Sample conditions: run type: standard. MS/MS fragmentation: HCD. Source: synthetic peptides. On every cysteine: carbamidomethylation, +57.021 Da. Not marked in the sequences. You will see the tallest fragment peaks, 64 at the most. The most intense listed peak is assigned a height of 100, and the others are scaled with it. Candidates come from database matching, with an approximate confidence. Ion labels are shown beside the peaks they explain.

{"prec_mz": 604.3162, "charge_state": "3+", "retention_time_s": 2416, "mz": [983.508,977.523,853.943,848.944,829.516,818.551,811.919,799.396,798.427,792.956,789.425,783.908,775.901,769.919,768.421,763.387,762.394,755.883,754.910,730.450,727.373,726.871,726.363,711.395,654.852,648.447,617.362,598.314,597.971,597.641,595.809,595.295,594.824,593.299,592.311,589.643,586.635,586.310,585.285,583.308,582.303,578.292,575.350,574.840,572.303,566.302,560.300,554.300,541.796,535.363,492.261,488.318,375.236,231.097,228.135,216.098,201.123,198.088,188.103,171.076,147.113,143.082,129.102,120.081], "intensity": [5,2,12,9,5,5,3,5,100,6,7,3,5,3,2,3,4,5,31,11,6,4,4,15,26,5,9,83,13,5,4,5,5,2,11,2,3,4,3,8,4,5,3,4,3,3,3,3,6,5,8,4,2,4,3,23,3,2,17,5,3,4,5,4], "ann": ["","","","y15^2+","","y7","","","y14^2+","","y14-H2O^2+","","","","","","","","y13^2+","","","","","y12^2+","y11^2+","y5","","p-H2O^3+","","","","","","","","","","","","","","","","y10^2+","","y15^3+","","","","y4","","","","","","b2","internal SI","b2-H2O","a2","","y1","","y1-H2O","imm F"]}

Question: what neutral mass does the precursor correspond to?
The value is 1809.927 Da, the product of (m/z − 1.00728) and 3.

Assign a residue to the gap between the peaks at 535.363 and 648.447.
Gap: 113.084 | Match: leucine or isoleucine (L/I) | Residue mass: 113.084

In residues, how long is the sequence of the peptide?
Its length is 16 residues.

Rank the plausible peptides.
* NTSSICSNEGLIFKLK: 0.99
Probably mixed in: VQAKLENAEVLELTVR [z=3] - b2 228.135, y3 375.236, y4 488.318, y5 617.362, y6 730.450, y7 829.516